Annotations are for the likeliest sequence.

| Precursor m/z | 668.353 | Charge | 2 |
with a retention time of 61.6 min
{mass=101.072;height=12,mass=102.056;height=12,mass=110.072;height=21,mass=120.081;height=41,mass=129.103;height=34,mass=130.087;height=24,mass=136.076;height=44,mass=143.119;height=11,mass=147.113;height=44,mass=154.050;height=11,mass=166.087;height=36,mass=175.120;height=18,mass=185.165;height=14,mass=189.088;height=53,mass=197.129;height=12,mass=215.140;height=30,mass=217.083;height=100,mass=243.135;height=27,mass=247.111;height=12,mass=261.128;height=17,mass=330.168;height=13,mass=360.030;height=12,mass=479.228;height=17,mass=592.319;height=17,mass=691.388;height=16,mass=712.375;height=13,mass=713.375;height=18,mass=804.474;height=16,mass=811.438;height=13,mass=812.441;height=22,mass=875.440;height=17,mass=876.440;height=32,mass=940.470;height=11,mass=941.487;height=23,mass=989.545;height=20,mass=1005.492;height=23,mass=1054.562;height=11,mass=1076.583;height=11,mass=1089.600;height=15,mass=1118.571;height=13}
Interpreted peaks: y1 = 147.113; y4 = 479.228; y5 = 592.319; y6 = 691.388; y7 = 804.474; y10 = 1089.600; b2 = 247.111; y1-H2O = 129.103; y1-NH3 = 130.087
Proposed peptide: VM[Oxidation]DGLLVIAM[Oxidation]NK (very likely)
Modifications: oxidation on M2 and oxidation on M10 | Formula: C57H102N14O18S2 | Explained intensity: 21% | Bond coverage: 6 of 11 | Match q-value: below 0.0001 | Order taken from the database: V1-M2, D3-L5, A9-N11

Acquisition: The sample is from Homo sapiens. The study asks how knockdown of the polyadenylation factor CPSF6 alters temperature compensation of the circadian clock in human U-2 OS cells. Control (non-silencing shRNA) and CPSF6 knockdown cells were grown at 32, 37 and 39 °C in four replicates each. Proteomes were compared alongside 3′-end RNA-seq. Sample details: strain: U-2 OS; material: cells. Digest: trypsin. Mass spectrometer: Q Exactive HF. Fragmentation method: HCD.